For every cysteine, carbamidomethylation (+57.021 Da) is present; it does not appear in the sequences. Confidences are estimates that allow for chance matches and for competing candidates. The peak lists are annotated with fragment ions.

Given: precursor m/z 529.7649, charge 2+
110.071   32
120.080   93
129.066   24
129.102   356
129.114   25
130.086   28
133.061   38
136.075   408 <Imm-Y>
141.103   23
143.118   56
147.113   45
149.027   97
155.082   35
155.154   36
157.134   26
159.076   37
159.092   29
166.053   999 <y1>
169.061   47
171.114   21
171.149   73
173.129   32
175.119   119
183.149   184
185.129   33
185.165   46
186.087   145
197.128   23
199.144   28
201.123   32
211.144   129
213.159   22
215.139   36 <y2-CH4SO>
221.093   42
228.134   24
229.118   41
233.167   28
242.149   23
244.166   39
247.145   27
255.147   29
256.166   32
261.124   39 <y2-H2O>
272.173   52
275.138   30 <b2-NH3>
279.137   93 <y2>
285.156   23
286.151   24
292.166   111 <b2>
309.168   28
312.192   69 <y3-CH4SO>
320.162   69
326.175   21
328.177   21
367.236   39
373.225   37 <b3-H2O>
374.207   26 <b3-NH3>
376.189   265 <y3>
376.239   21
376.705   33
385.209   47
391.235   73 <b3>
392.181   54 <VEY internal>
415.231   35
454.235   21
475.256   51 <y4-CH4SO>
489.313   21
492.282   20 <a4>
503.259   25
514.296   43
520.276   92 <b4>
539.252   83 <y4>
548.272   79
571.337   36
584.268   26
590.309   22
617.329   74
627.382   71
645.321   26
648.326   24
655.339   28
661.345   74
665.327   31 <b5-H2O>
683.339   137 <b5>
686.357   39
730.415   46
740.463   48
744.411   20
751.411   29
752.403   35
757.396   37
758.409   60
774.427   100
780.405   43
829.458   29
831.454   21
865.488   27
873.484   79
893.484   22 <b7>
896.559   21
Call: YKVEYPIM[Oxidation]
Match confidence: firm
Formula: C50H75N9O14S
Calculated mass: 1057.5154 Da
Precursor mass error: -0.2 ppm
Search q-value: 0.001
Measured neutral mass: 1057.515 Da
Termini: one end was not made by the enzyme
Residues whose order the peaks leave open: Y1-K2

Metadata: Biological source: Homo sapiens. Kidney biopsies from children and adults with idiopathic nephrotic syndrome, classified as minimal change disease or focal segmental glomerulosclerosis across three age groups, were laser-microdissected into glomeruli and tubulointerstitium and analysed by label-free proteomics. The aim was to find proteomic patterns related to histological pattern and age. The sample: material: laser-microdissected kidney biopsy tissue (FFPE); clinical group: idiopathic nephrotic syndrome. Peptides were produced with trypsin as the protease. Acquisition details: instrument Orbitrap Exploris 480, fragmentation HCD.